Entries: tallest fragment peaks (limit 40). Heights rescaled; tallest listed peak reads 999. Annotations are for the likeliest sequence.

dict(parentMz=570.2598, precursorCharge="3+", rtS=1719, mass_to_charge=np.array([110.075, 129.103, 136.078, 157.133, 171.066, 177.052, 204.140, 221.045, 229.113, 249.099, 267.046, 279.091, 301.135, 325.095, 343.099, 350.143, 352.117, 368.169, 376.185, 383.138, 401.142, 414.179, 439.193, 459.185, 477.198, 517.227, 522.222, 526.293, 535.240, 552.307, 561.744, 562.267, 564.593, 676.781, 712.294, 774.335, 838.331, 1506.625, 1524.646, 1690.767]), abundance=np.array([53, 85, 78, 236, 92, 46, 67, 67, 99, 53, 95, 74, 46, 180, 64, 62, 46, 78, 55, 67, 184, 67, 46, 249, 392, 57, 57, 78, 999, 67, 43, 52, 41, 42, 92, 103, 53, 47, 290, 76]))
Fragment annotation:
mz,ion
376.185,y4
562.267,y5 +W
838.331,y7 +EM(ox)
561.744,y9++ +HF
676.781,y11++ +TE
712.294,y12++ +A
1524.646,y13 +T
129.103,y1-H2O
1506.625,y13-H2O
157.133,a2
564.593,parent-NH3+++
414.179,int EHF
439.193,int ATEH
Proposed sequence: ALTATEHFEM(ox)WGDGK
Match probability: 99%
Modified residues: oxidation on M10
Calculated monoisotopic mass: 1707.7563 Da
Error: +0.8 ppm
Explained intensity: 25%
Bonds covered: 7 of 14
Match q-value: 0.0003
Observed mass: 1707.758 Da
Order taken from the database: A1-L2, T5-E6, H7-F8, E9-M10, G12-K15

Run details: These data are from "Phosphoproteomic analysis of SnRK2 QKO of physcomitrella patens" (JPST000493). Conditions of this sample: organism: Physcomitrella patens. The protease here was trypsin. The mass spectrometer was TripleTOF 5600.